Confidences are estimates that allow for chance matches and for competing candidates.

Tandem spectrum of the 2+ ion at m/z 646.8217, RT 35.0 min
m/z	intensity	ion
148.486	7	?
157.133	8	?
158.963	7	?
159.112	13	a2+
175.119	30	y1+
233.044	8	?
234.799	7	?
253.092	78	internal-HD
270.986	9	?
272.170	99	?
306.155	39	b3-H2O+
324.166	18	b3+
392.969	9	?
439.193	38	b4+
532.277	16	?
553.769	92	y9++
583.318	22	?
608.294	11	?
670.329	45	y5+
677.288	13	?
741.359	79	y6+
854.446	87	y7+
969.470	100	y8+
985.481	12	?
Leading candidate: SVHDLATEQHR, 0.99
Modifications: none
Precursor mass error: +1.5 ppm
Share of listed intensity explained: 73%
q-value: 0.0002
Species: Bdellovibrio bacteriovorus
Residues whose order the peaks leave open: S1-V2, T7-H10

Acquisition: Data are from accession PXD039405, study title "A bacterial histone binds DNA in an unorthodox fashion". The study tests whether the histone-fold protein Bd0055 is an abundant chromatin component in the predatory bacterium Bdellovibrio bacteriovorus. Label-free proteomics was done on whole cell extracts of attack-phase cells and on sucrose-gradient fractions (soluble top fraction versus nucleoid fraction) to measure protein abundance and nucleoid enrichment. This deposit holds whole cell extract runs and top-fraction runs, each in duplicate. Conditions of this sample: organism: Bdellovibrio bacteriovorus; material: cells; extract: whole cell extract; method: Q Exactive, HCD, 120 min gradient. Digestion protease: trypsin. MS2 fragmentation method: HCD.